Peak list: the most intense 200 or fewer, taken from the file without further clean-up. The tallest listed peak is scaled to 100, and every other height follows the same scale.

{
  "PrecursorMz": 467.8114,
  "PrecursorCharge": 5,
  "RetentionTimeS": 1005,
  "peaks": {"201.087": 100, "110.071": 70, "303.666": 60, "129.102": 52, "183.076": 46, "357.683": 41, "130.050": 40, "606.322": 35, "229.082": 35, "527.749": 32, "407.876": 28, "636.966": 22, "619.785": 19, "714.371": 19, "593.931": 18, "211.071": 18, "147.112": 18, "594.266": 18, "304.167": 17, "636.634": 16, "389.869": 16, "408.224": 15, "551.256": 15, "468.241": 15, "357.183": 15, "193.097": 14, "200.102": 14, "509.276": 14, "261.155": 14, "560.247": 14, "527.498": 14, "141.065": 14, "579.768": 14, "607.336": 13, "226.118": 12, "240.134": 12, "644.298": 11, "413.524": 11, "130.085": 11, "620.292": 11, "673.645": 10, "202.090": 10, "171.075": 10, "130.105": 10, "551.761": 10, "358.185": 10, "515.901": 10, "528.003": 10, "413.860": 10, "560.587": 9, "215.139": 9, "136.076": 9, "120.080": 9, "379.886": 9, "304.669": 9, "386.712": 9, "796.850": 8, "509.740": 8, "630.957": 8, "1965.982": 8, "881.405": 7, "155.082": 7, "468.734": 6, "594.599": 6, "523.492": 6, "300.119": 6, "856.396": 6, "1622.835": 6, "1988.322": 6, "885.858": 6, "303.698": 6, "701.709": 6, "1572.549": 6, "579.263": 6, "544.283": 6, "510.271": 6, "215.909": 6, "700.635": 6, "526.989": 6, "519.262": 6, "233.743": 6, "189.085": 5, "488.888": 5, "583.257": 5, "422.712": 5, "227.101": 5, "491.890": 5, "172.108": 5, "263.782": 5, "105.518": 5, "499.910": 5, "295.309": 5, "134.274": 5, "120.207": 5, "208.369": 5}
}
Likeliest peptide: [Acetyl]-DAAQKTDTSHHDQDHPTFNK
Confidence in the match: secure
Competing matches: none close
Modifications: acetylation on the N-terminus | Bonds covered: 12 of 19 | Protein: Alpha-1-antitrypsin (SERPINA1, P01009) | Location: 30-49
Peak annotations: immonium H = 110.071, immonium F = 120.080, y(1)-H2O = 129.102, a(1) = 130.050, y(1)-NH3 = 130.085, y(1)-H2O M+1 = 130.105, y(1) = 147.112, int. TS-H2O = 171.075, int. AQ-CO = 172.108, int. TS = 189.085, int. AQ = 200.102, a(2) = 201.087, a(2) M+1 = 202.090, b(2)-H2O = 211.071, b(2) = 229.082, y(2) = 261.155, b(3) = 300.119, y(5)++ = 303.666, y(5)++ M+1 = 304.167, y(5)++ M+2 = 304.669, y(3) = 408.224, y(10)+++ = 413.524, y(10)+++ M+1 = 413.860, y(4) = 509.276, y(9)++ = 551.256, y(9)++ M+1 = 551.761, y(14)+++ = 560.247, y(15)+++ = 593.931, y(15)+++ M+1 = 594.266, y(15)+++ M+2 = 594.599, y(5) = 606.322, y(10)++ = 619.785, y(10)++ M+1 = 620.292, y(16)+++ = 636.634, y(16)+++ M+1 = 636.966

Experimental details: Species of origin: Homo sapiens. The technique used to fragment the peptides was HCD.